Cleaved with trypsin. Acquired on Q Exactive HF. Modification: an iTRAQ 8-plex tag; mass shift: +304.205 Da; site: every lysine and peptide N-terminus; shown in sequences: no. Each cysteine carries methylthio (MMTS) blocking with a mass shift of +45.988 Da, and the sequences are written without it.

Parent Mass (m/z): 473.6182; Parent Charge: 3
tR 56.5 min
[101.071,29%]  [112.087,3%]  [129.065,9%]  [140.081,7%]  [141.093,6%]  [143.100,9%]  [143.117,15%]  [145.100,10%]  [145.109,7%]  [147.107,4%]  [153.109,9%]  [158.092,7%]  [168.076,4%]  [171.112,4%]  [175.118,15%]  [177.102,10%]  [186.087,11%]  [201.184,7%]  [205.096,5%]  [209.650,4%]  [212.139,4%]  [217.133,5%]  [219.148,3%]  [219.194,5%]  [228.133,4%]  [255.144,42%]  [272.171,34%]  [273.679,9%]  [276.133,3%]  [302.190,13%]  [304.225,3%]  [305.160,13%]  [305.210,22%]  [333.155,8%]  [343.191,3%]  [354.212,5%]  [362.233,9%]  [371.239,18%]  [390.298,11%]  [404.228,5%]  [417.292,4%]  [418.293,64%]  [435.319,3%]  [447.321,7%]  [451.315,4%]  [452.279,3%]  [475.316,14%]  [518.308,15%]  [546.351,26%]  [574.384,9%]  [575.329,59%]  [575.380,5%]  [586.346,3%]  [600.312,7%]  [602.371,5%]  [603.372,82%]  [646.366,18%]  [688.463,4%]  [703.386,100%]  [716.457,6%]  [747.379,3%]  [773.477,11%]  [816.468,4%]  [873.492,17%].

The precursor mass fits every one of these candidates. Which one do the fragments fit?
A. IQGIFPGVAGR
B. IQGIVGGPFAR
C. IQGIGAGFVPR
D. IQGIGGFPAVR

C, that is, IQGIGAGFVPR.

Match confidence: confident, 99%
Ions assigned:
| m/z | ion |
|---|---|
| 703.386 | y7 |
| 603.372 | b3 |
| 418.293 | b1 |
| 575.329 | y5 |
| 255.144 | y2-NH3 |
| 272.171 | y2 |
| 101.071 | immonium Q |
| 546.351 | b2 |
| 305.210 | tag ion |
| 371.239 | y3 |
| 646.366 | y6 |
| 873.492 | y9 |
| 143.117 | int GI-CO |
| 518.308 | y4 |
| 175.118 | y1 |
| 186.087 | int QG |
| 773.477 | b5 |
| 390.298 | a1 |
| 177.102 | int GF-CO |
| 129.065 | int GA |
| 333.155 | int GAGF |
| 158.092 | y1-NH3 |
| 716.457 | b4 |
| 205.096 | int GF |
| 354.212 | y3-NH3 |
| 575.380 | a3 |
| 171.112 | int GI |
| 688.463 | a4 |
| 816.468 | y8 |
| 228.133 | int GIG |
| 276.133 | int AGF |
| 586.346 | b3-NH3 |
| 112.087 | immonium R-NH3 |